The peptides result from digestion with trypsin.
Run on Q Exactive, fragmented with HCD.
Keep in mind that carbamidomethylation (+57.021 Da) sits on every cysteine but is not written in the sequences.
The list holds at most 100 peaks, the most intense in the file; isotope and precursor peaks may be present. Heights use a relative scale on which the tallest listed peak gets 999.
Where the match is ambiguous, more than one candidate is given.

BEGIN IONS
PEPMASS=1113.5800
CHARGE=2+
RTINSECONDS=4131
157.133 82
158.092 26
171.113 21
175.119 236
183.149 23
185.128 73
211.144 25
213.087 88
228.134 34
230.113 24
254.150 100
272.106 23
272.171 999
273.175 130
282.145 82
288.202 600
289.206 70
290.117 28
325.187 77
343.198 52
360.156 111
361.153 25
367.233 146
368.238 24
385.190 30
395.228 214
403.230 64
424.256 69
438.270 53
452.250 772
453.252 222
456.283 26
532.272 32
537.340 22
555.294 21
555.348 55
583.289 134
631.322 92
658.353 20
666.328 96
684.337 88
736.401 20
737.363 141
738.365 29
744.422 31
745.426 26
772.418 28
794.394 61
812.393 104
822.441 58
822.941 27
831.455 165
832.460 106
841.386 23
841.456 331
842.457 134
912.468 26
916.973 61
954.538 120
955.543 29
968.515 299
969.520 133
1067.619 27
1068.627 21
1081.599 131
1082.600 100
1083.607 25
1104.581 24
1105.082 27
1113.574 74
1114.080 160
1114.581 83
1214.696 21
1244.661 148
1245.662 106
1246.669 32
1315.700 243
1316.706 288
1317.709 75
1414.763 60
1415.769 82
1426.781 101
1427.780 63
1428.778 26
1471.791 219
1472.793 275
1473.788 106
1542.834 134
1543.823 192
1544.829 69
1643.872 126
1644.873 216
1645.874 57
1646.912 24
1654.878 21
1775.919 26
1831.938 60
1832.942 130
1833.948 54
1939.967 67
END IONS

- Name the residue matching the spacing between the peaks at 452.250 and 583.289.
  Here the gap is 131.039, a match for methionine (M) with its residue mass of 131.040.

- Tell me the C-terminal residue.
  R = arginine.

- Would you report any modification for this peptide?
  Yes, it carries cyclisation to pyroglutamate on the N-terminus.

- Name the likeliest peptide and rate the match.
  * (pyro)-QAVLGMTAGVAYIHSLVEDLR | 99%

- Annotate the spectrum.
  452.250,b5+
288.202,y2+
968.515,y8+
1316.706,y11+ isotope
1472.793,y13+ isotope
1315.700,y11+
175.119,y1+
453.252,b5+ isotope
1471.791,y13+
1644.873,y15+ isotope
395.228,b4+
831.455,y7+
1114.080,p++ isotope
1244.661,y10+
367.233,a4+
737.363,b8-H2O+
583.289,b6+
1542.834,y14+
969.520,y8+ isotope
1081.599,y9+
1832.942,y17+ isotope
1643.872,y15+
1245.662,y10+ isotope
832.460,y7+ isotope
1473.788,y13+ 2nd isotope
812.393,b9+
1082.600,y9+ isotope
254.150,a3+
666.328,b7-H2O+
684.337,b7+
1114.581,p++ 2nd isotope
282.145,b3+
1415.769,y12+ isotope
1317.709,y11+ 2nd isotope
1113.574,p++
289.206,y2+ isotope
424.256,a5+
403.230,y3+
1831.938,y17+
1414.763,y12+
822.441,y15++
1645.874,y15+ 2nd isotope
1833.948,y17+ 2nd isotope
228.134,int. AGV
1246.669,y10+ 2nd isotope
532.272,y4+
744.422,y6+
738.365,b8-H2O+ isotope
290.117,int. GMT
822.941,y15++ isotope
1105.082,p-H2O++ isotope
745.426,y6+ isotope
158.092,y1-NH3+
912.468,b18++
1083.607,y9+ 2nd isotope
361.153,int. GMTA
1104.581,p-H2O++
230.113,int. TAG
368.238,a4+ isotope
272.106,int. GMT-H2O
555.294,a6+
171.113,int. AV
658.353,y11++
736.401,y13++

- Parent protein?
  Uncharacterized protein (COPRO5265_1216, B5Y9S5, Coprothermobacter proteolyticus), residues 83 to 103.